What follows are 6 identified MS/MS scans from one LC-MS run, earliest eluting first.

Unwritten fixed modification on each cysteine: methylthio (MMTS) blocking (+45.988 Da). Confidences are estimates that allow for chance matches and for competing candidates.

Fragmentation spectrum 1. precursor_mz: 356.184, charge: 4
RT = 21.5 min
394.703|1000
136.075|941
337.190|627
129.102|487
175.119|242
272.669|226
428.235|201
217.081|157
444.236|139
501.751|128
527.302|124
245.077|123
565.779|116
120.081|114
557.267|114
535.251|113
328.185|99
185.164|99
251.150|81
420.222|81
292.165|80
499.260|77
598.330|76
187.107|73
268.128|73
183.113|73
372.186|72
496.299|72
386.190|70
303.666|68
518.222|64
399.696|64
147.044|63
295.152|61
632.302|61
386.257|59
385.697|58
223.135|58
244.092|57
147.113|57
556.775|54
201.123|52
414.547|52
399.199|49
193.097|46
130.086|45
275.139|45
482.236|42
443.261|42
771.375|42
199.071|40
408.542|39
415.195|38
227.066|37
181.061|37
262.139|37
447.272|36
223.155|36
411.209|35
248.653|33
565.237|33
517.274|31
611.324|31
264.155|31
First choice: YKQDVDEVNRR
Estimated probability: 99%
Competing matches: none close
Elemental formula: C59H96N20O21
Bond coverage: 8 of 10
Annotation:
| m/z | ion |
|---|---|
| 175.119 | y1 |
| 223.135 | y3++ |
| 272.669 | y4++ |
| 337.190 | y5++ |
| 394.703 | y6++ |
| 444.236 | y7++ |
| 501.751 | y8++ |
| 565.779 | y9++ |
| 292.165 | b2 |
| 420.222 | b3 |
| 535.251 | b4 |
| 268.128 | b4++ |
| 428.235 | y3-NH3 |
| 527.302 | y4-NH3 |
| 264.155 | y4-NH3++ |
| 328.185 | y5-H2O++ |
| 771.375 | y6-NH3 |
| 385.697 | y6-H2O++ |
| 386.190 | y6-NH3++ |
| 556.775 | y9-H2O++ |
| 557.267 | y9-NH3++ |
| 275.139 | b2-NH3 |
| 518.222 | b4-NH3 |
| 217.081 | internal-DE-CO |
| 227.066 | internal-DE-H2O |
| 244.092 | internal-QD |
| 245.077 | internal-DE |
| 372.186 | internal-KQD |
| 499.260 | internal-EVNR |
| 136.075 | immonium Y |

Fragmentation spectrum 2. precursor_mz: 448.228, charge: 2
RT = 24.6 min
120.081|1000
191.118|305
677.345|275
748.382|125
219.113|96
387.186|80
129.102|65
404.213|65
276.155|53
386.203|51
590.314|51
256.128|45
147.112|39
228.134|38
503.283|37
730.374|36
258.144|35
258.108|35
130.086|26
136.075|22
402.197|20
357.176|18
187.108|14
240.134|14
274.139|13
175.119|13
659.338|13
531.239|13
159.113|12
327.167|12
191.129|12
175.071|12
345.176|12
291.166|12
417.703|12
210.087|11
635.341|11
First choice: FASSVQEK
Estimated probability: 99%
Competing matches: none close
Elemental formula: C39H62N10O14
Bond coverage: 7 of 7
Annotation:
| m/z | ion |
|---|---|
| 147.112 | y1 |
| 276.155 | y2 |
| 404.213 | y3 |
| 503.283 | y4 |
| 590.314 | y5 |
| 677.345 | y6 |
| 748.382 | y7 |
| 219.113 | b2 |
| 129.102 | y1-H2O |
| 130.086 | y1-NH3 |
| 258.144 | y2-H2O |
| 386.203 | y3-H2O |
| 387.186 | y3-NH3 |
| 659.338 | y6-H2O |
| 730.374 | y7-H2O |
| 191.118 | a2 |
| 159.113 | internal-SV-CO |
| 175.071 | internal-SS |
| 187.108 | internal-SV |
| 228.134 | internal-VQ |
| 256.128 | internal-SSV-H2O |
| 258.108 | internal-QE |
| 274.139 | internal-SSV |
| 345.176 | internal-ASSV |
| 357.176 | internal-VQE |
| 402.197 | internal-SSVQ |
| 120.081 | immonium F |

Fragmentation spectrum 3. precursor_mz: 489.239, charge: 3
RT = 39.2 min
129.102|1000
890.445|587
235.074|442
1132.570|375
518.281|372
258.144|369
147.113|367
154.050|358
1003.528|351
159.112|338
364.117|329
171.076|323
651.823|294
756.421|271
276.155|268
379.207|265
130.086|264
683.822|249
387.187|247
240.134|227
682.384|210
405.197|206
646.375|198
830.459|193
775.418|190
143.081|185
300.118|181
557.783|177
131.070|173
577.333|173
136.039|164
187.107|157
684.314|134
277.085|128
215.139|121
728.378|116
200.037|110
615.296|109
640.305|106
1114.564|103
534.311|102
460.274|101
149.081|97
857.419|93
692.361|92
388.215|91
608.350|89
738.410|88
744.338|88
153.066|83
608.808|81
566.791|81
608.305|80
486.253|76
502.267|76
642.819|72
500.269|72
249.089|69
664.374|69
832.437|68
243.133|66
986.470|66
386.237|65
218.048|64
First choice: VSM(+15.99)EIDEKIEEK
Estimated probability: 99%
Competing matches: none close
Elemental formula: C61H104N14O25S
Bond coverage: 11 of 11
Annotation:
| m/z | ion |
|---|---|
| 147.113 | y1 |
| 276.155 | y2 |
| 405.197 | y3 |
| 518.281 | y4 |
| 646.375 | y5 |
| 775.418 | y6 |
| 388.215 | y6++ |
| 890.445 | y7 |
| 1003.528 | y8 |
| 502.267 | y8++ |
| 1132.570 | y9 |
| 566.791 | y9++ |
| 640.305 | y10++ |
| 683.822 | y11++ |
| 187.107 | b2 |
| 129.102 | y1-H2O |
| 130.086 | y1-NH3 |
| 258.144 | y2-H2O |
| 387.187 | y3-H2O |
| 500.269 | y4-H2O |
| 379.207 | y6-H2O++ |
| 1114.564 | y9-H2O |
| 557.783 | y9-H2O++ |
| 608.305 | y10-CH4SO++ |
| 651.823 | y11-CH4SO++ |
| 159.112 | a2 |
| 215.139 | internal-EI-CO |
| 235.074 | internal-SM(+15.99) |
| 243.133 | internal-EI |
| 249.089 | internal-M(+15.99)E-CO |
| 277.085 | internal-M(+15.99)E |
| 364.117 | internal-SM(+15.99)E |
| 486.253 | internal-IDEK |
| 608.808 | y10-CH4SO++ M+1 |

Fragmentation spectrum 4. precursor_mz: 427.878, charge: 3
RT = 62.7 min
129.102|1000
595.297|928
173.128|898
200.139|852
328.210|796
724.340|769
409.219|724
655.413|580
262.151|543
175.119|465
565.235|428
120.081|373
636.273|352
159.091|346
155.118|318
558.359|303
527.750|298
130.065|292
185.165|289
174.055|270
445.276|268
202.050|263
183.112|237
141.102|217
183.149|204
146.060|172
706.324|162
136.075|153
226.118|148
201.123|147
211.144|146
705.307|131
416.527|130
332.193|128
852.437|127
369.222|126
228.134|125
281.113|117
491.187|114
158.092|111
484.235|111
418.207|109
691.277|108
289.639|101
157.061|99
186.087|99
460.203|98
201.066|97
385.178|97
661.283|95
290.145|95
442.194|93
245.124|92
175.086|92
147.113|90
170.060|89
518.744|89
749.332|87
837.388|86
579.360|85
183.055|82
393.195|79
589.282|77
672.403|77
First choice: NLSDKEWFSR
Estimated probability: 99%
Competing matches: none close
Elemental formula: C57H84N16O18
Bond coverage: 8 of 9
Annotation:
| m/z | ion |
|---|---|
| 175.119 | y1 |
| 262.151 | y2 |
| 409.219 | y3 |
| 595.297 | y4 |
| 724.340 | y5 |
| 852.437 | y6 |
| 484.235 | y7++ |
| 527.750 | y8++ |
| 228.134 | b2 |
| 158.092 | y1-NH3 |
| 245.124 | y2-NH3 |
| 289.639 | y4-NH3++ |
| 706.324 | y5-H2O |
| 418.207 | y6-NH3++ |
| 518.744 | y8-H2O++ |
| 200.139 | a2 |
| 460.203 | internal-SDKE |
| 120.081 | immonium F |
| 159.091 | immonium W |

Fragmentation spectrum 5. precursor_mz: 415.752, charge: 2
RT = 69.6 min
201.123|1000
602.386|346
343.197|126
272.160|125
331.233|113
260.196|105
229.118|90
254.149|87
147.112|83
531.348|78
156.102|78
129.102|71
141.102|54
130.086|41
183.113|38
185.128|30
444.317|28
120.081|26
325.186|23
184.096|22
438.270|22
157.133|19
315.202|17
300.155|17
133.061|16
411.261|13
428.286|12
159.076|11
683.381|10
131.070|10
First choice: DIASIALK
Estimated probability: 99%
Competing matches: none close
Elemental formula: C37H67N9O12
Bond coverage: 6 of 7
Annotation:
| m/z | ion |
|---|---|
| 147.112 | y1 |
| 260.196 | y2 |
| 331.233 | y3 |
| 444.317 | y4 |
| 531.348 | y5 |
| 602.386 | y6 |
| 229.118 | b2 |
| 300.155 | b3 |
| 129.102 | y1-H2O |
| 130.086 | y1-NH3 |
| 201.123 | a2 |
| 272.160 | a3 |
| 157.133 | internal-IA-CO |
| 159.076 | internal-AS |
| 185.128 | internal-IA |
| 343.197 | internal-ASIA |

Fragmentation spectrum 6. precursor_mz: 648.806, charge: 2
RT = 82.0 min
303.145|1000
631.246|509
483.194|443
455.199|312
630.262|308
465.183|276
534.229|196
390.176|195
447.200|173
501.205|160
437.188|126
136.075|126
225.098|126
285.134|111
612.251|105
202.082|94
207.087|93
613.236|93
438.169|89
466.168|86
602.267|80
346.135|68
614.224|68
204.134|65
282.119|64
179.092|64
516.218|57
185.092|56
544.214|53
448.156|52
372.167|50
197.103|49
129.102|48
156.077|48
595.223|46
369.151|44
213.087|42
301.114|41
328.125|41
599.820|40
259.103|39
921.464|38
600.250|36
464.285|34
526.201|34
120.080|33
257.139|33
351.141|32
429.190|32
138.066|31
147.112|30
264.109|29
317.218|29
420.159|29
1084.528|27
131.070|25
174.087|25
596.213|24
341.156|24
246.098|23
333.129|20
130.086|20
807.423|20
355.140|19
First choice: DPYNDEVFLGK
Estimated probability: 90%
Competing matches: none close
Elemental formula: C59H85N13O20
Bond coverage: 7 of 10
Annotation:
| m/z | ion |
|---|---|
| 147.112 | y1 |
| 204.134 | y2 |
| 317.218 | y3 |
| 464.285 | y4 |
| 807.423 | y7 |
| 921.464 | y8 |
| 1084.528 | y9 |
| 213.087 | b2 |
| 129.102 | y1-H2O |
| 130.086 | y1-NH3 |
| 185.092 | a2 |
| 120.080 | immonium F |
| 136.075 | immonium Y |

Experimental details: The sample analysed here came from Marchantia polymorpha. Digestion protease: trypsin. The instrument in this experiment was Orbitrap Exploris 480; ions were fragmented by HCD.